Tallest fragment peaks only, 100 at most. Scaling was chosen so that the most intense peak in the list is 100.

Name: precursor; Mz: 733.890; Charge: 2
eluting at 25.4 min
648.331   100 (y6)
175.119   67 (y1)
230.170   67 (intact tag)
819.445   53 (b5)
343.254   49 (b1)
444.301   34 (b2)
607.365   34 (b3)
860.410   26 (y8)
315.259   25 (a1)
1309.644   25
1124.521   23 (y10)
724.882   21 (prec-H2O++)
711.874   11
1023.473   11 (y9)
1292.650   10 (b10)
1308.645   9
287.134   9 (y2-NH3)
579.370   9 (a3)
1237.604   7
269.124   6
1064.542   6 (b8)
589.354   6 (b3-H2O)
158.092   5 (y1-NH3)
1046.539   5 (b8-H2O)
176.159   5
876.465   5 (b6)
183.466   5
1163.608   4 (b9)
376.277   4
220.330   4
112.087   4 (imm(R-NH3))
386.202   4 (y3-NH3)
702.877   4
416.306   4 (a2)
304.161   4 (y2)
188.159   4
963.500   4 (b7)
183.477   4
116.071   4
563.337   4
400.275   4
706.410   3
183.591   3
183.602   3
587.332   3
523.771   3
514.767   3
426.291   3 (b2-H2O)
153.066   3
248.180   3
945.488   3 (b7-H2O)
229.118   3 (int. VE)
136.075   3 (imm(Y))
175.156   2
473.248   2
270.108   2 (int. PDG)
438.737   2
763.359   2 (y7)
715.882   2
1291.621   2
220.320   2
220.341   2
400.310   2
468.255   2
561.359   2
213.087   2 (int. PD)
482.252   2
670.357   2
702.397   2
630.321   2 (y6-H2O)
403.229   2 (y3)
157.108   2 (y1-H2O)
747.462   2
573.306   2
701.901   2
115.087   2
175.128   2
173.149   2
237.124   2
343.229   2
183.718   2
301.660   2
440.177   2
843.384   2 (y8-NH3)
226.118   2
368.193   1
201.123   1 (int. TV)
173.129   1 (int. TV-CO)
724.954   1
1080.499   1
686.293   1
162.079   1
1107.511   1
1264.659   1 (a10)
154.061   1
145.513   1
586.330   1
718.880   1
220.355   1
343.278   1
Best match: [+229.1629]-LTYPDGSTVER
Probability correct: 99%
Modifications: a TMT 6/10/11-plex tag on the N-terminus; Calculated monoisotopic mass: 1465.7616 Da; Intensity explained: 77%; Protein's organism: Oceanidesulfovibrio marinus; Residues whose order the peaks leave open: none

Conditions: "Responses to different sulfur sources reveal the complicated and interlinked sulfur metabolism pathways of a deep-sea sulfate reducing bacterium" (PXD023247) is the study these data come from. The material is from Oceanidesulfovibrio marinus. The proteins were cleaved with trypsin. Acquired on Q Exactive Plus with HCD.